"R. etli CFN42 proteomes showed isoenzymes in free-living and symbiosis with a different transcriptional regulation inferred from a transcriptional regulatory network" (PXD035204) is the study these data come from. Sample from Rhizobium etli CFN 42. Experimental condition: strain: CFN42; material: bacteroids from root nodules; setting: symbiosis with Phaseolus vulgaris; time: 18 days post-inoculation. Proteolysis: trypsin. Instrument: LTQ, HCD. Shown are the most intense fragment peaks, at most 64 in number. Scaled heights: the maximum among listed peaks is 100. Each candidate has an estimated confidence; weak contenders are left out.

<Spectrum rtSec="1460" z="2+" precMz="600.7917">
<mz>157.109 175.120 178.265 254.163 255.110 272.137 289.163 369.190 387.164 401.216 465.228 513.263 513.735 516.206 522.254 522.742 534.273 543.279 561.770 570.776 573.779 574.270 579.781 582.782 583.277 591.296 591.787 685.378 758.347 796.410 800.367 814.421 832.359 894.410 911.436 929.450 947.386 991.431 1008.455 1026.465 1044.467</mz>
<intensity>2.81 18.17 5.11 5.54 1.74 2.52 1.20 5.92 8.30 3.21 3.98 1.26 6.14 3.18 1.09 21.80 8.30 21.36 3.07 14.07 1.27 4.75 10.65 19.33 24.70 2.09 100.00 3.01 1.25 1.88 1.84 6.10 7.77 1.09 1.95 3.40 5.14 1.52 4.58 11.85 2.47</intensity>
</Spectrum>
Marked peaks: y1 = 175.12, y3 = 401.22, y5 = 685.38, y6 = 814.42, y7 = 929.45, y7++ = 465.23, y8++ = 543.28, b2 = 272.14, b3 = 387.16, b4 = 516.21, b6 = 800.37, b8 = 1026.47, b8++ = 513.74, y1-H2O = 157.11, y6-H2O = 796.41, y7-H2O = 911.44, y8-H2O++ = 534.27, b2-NH3 = 255.11, b8-H2O = 1008.46, parent-H2O++ = 591.79, internal RP = 254.16
First choice: DRDEQRPER
Posterior probability: 0.99
Monoisotopic mass: 1199.5643 Da
Explained intensity: 62%
Bonds covered: 6 of 8
Protein match: 30S ribosomal protein S1 (rpsA, Q2KE13)
Position in protein: 496-504
Residues whose order the peaks leave open: Q5-R6, P7-E8